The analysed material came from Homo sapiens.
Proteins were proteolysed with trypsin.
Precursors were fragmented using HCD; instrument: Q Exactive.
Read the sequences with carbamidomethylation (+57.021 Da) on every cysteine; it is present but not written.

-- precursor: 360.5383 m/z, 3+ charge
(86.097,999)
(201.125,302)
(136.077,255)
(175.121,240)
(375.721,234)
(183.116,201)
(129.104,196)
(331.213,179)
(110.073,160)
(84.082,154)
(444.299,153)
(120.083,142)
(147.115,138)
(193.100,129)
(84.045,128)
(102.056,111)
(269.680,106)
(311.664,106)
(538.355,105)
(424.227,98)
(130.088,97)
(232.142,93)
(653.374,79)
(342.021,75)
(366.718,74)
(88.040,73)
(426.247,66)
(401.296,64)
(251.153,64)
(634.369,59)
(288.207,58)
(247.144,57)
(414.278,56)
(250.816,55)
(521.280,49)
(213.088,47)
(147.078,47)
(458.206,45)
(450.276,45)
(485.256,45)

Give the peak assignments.
84.045 is imm. E-18, 86.097 is imm. L/I, 88.040 is imm. D, 102.056 is a1, 110.073 is imm. H, 175.121 is y1, 201.125 is a2, 213.088 is int PD, 250.816 is y6^3+, 251.153 is int HL, 269.680 is y4^2+, 288.207 is y2, 366.718 is y6-18^2+, 375.721 is y6^2+, 401.296 is y3, 426.247 is y7^2+, 538.355 is y4

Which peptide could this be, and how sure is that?
EVTPDHLIR
ID confidence: 99%